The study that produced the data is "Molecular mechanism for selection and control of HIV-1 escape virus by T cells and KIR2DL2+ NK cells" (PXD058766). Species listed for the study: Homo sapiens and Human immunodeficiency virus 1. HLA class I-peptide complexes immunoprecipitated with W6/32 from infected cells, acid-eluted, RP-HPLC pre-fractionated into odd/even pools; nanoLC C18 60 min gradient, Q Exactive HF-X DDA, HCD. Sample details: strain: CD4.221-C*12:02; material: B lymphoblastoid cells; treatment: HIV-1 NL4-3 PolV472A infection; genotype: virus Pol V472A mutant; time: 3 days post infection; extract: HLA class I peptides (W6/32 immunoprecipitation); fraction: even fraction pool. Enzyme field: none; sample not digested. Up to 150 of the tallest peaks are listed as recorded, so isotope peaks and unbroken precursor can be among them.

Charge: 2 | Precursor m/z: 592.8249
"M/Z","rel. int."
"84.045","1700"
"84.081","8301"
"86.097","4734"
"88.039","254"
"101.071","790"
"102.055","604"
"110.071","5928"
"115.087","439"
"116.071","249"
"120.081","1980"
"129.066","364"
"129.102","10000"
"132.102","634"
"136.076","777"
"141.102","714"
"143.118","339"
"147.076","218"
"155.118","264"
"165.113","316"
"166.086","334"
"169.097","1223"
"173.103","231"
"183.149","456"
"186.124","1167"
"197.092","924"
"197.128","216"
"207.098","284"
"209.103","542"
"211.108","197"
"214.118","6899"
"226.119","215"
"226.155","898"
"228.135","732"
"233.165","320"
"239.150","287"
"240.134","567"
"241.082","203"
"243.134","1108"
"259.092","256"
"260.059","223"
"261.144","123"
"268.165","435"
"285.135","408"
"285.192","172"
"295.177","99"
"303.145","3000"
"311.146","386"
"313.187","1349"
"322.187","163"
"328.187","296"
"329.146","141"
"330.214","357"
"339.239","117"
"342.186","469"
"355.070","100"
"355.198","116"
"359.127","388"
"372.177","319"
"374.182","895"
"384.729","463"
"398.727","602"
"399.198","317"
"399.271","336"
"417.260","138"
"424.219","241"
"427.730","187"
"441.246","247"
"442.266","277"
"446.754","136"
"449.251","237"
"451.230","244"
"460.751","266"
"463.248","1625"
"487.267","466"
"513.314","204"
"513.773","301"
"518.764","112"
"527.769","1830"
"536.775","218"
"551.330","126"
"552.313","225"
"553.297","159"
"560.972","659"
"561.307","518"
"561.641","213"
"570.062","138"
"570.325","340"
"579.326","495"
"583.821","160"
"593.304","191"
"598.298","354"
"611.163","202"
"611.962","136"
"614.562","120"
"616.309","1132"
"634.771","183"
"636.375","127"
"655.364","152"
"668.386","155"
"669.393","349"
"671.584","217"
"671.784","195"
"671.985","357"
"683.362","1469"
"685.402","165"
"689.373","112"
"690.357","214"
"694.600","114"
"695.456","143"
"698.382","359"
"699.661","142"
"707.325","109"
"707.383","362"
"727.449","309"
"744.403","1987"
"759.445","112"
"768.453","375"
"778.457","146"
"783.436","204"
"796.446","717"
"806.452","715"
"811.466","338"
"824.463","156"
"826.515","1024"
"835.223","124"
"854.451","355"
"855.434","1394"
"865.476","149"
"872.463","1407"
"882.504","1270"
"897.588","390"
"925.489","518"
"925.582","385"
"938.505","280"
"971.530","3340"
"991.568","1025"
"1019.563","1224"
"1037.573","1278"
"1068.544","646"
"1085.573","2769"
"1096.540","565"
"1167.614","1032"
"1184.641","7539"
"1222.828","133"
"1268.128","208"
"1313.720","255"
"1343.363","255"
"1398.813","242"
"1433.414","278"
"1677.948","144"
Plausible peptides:
1. VNVQKELAHF, high, 99%
Elemental formula: C54H85N15O15
Calculated mass: 1183.6350 Da
Precursor mass error: +0.2 ppm
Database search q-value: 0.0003
Protein match: Ribosomal biogenesis factor (RBIS, Q8N0T1)
Protein's organism: Homo sapiens
Measured neutral mass: 1183.635 Da
Residues the ladder does not order: none
Peak labels: 166.086 -> y1, 303.145 -> y2, 374.182 -> y3, 487.267 -> y4, 616.309 -> y5, 744.403 -> y6, 872.463 -> y7, 971.530 -> y8, 1085.573 -> y9, 214.118 -> b2, 313.187 -> b3, 441.246 -> b4, 698.382 -> b6, 811.466 -> b7, 882.504 -> b8, 1019.563 -> b9, 285.135 -> y2-H2O, 598.298 -> y5-H2O, 854.451 -> y7-H2O, 855.434 -> y7-NH3, 427.730 -> y7-H2O++, 1068.544 -> y9-NH3, 197.092 -> b2-NH3, 295.177 -> b3-H2O, 424.219 -> b4-NH3, 551.330 -> b5-H2O, 552.313 -> b5-NH3, 865.476 -> b8-NH3, 186.124 -> a2, 285.192 -> a3, 991.568 -> a9, 583.821 -> p-H2O++, 1184.641 -> p, 209.103 -> internal-AH, 228.135 -> internal-VQ, 243.134 -> internal-EL, 322.187 -> internal-LAH, 442.266 -> internal-KELA, 451.230 -> internal-ELAH, 84.045 -> imm E-H2O, 84.081 -> imm K-NH3, 86.097 -> imm L/I, 101.071 -> imm Q, 102.055 -> imm E, 110.071 -> imm H, 120.081 -> imm F
Further peaks fit a co-eluting peptide: FIREHIEEL, 2+, precursor 593.32. Ions: 132.102 -> y1, 261.144 -> y2, 417.260 -> b3, 683.362 -> b5, 796.446 -> b6, 925.489 -> b7